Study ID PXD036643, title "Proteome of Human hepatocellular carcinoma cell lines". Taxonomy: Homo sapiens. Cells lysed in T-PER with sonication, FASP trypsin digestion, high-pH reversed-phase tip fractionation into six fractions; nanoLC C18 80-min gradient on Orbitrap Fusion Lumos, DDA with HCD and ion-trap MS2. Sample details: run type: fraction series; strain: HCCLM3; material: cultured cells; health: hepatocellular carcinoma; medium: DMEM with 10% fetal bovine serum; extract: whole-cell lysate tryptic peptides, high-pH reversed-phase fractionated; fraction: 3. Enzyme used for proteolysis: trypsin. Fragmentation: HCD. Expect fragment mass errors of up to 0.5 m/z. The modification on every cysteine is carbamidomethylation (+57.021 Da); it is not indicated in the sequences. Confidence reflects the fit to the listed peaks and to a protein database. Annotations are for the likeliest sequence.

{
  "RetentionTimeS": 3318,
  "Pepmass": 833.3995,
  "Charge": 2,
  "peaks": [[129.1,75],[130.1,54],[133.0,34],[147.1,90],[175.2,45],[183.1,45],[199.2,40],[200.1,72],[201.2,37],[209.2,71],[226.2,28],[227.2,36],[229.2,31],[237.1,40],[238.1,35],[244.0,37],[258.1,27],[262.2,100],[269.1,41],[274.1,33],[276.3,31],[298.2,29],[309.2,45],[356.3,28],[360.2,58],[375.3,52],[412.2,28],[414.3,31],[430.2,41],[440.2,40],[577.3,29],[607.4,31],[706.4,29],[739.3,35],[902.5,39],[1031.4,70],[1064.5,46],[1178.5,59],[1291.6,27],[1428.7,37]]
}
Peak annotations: 262.2 [y2]; 147.1 [y1]; 129.1 [y1-H2O]; 200.1 [b2]; 1031.4 [b8]; 1178.5 [b9]; 360.2 [b3]; 375.3 [y3]; 1064.5 [y8]; 183.1 [b2-NH3]; 902.5 [b7]; 739.3 [b6]; 1291.6 [b10]
Match: AQCLEHYEFLLDK (almost certain, 99%)
Modifications: only the fixed ones; Chemical formula: C75H112N18O23S; Monoisotopic mass: 1664.7868 Da; Matched intensity: 44%; Cleavages seen: 10 of 12; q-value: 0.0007; From protein: Cell division cycle 5-like protein (CDC5L, Q99459); Location: 94-106; Neutral mass: 1664.784 Da